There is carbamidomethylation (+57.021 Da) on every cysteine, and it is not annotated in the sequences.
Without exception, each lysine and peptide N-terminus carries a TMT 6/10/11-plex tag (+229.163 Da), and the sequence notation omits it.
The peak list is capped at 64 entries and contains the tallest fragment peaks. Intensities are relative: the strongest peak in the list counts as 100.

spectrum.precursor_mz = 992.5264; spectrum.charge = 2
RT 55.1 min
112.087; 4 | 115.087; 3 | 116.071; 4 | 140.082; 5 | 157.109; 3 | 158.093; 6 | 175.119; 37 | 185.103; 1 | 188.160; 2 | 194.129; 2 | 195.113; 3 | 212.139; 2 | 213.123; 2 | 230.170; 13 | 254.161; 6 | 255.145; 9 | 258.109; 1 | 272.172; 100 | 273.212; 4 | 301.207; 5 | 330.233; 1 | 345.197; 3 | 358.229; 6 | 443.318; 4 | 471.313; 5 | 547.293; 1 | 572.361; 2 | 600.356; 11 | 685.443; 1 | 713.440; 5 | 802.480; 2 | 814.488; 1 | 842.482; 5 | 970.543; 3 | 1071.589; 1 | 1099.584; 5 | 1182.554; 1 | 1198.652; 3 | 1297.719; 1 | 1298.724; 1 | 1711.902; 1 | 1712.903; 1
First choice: AGLELEQEVVGLEDPR at M+1
Match confidence: low
Measured neutral mass: 1983.038 Da (M+1 peak)
Annotation:
112.087; 4 "R-NH3 immonium" | 115.087; 3 "unassigned" | 116.071; 4 "unassigned" | 140.082; 5 "unassigned" | 157.109; 3 "y1-H2O" | 158.093; 6 "y1-NH3" | 175.119; 37 "y1" | 185.103; 1 "unassigned" | 188.160; 2 "unassigned" | 194.129; 2 "unassigned" | 195.113; 3 "unassigned" | 212.139; 2 "unassigned" | 213.123; 2 "unassigned" | 230.170; 13 "whole tag" | 254.161; 6 "y2-H2O" | 255.145; 9 "y2-NH3" | 258.109; 1 "int(EQ)" | 272.172; 100 "y2" | 273.212; 4 "a1" | 301.207; 5 "b1" | 330.233; 1 "a2" | 345.197; 3 "unassigned" | 358.229; 6 "b2" | 443.318; 4 "a3" | 471.313; 5 "b3" | 547.293; 1 "unassigned" | 572.361; 2 "a4" | 600.356; 11 "b4" | 685.443; 1 "a5" | 713.440; 5 "b5" | 802.480; 2 "unassigned" | 814.488; 1 "a6" | 842.482; 5 "b6" | 970.543; 3 "b7" | 1071.589; 1 "a8" | 1099.584; 5 "b8" | 1182.554; 1 "unassigned" | 1198.652; 3 "b9" | 1297.719; 1 "b10" | 1298.724; 1 "b10 iso1" | 1711.902; 1 "b14" | 1712.903; 1 "b14 iso1"

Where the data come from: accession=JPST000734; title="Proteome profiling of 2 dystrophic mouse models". The sample derives from Mus musculus. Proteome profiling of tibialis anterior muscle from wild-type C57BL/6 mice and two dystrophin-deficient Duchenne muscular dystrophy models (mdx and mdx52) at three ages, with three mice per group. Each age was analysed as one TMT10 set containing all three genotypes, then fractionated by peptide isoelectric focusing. Sample details: strain: C57BL/6 background; material: tibialis anterior muscle; health: mixed: healthy and Duchenne muscular dystrophy models; time: 80 weeks of age; multiplexed genotypes: wild type, mdx, mdx52 (3 mice each); fraction: IEF fraction 10. Peptides were produced with trypsin as the protease. Note that the data were acquired on Q Exactive with HCD fragmentation.